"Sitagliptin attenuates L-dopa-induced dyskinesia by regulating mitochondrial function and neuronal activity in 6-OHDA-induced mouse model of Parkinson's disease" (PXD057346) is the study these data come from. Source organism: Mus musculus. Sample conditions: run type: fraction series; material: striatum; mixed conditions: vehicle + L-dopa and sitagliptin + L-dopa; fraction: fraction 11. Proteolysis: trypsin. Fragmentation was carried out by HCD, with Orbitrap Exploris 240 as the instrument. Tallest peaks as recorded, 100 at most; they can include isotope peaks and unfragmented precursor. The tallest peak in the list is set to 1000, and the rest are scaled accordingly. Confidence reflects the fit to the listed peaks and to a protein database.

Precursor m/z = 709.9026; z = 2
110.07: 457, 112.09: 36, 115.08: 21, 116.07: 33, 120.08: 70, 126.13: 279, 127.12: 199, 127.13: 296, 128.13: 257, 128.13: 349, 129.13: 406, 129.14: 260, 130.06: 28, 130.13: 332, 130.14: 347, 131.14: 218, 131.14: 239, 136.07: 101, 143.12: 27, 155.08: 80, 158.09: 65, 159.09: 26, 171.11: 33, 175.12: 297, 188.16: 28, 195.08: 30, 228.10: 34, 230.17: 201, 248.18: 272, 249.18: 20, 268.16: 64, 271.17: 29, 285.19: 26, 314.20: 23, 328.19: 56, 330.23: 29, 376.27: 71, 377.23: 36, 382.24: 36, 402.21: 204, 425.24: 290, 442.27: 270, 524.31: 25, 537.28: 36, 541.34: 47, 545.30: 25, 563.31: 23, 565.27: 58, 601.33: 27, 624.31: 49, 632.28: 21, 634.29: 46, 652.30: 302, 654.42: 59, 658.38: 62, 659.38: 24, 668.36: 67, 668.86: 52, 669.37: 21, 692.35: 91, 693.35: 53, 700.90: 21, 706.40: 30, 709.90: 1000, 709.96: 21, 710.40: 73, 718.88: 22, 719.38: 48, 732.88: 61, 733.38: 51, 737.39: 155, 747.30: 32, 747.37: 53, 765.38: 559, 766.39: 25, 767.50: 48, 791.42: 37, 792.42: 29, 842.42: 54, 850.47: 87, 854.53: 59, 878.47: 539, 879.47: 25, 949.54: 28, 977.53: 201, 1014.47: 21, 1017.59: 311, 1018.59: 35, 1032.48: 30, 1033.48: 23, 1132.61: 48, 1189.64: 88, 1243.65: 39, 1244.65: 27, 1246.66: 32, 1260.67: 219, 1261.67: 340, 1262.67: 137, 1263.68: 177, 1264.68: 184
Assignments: 175.12 = y1+ | 442.27 = y4+ | 541.34 = y5+ | 271.17 = y5++ | 654.42 = y6+ | 767.50 = y7+ | 854.53 = y8+ | 1017.59 = y9+ | 1132.61 = y10+ | 402.21 = b2+ | 565.27 = b3+ | 652.30 = b4+ | 765.38 = b5+ | 878.47 = b6+ | 977.53 = b7+ | 158.09 = y1-NH3+ | 328.19 = y3-NH3+ | 425.24 = y4-NH3+ | 524.31 = y5-NH3+ | 634.29 = b4-H2O+ | 747.37 = b5-H2O+ | 537.28 = a3+ | 624.31 = a4+ | 737.39 = a5+ | 850.47 = a6+ | 949.54 = a7+ | 700.90 = prec-H2O++ | 709.90 = prec++ | 143.12 = internal-GL-CO | 155.08 = internal-PG | 171.11 = internal-GL | 268.16 = internal-PGL | 314.20 = internal-SLL | 112.09 = Imm-R-NH3 | 136.07 = Imm-Y | 230.17 = cleaved tag | 126.13 = reporter ion | 127.12 = reporter ion | 127.13 = reporter ion | 128.13 = reporter ion | 128.13 = reporter ion | 129.13 = reporter ion | 129.14 = reporter ion | 130.13 = reporter ion | 130.14 = reporter ion | 131.14 = reporter ion | 131.14 = reporter ion | 710.40 = prec++ iso1 | 766.39 = b5+ iso1 | 879.47 = b6+ iso1 | 1018.59 = y9+ iso1
Peptide call: (tmt)-GDYSLLVPGLR
How sure: firm, 99%
PTMs: a TMT 6/10/11-plex tag on the N-terminus; Elemental formula: C62[13C]4H108N15[15N]O18; Monoisotopic mass: 1417.8132 Da; Backbone bonds with an ion: 8 of 10; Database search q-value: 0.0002; Protein match: Low-density lipoprotein receptor-related protein 1B (Lrp1b, Q9JI18); Position in protein: 1278-1288; Protein's organism: Mus musculus; Neutral mass: 1417.791 Da; Order taken from the database: P8-L10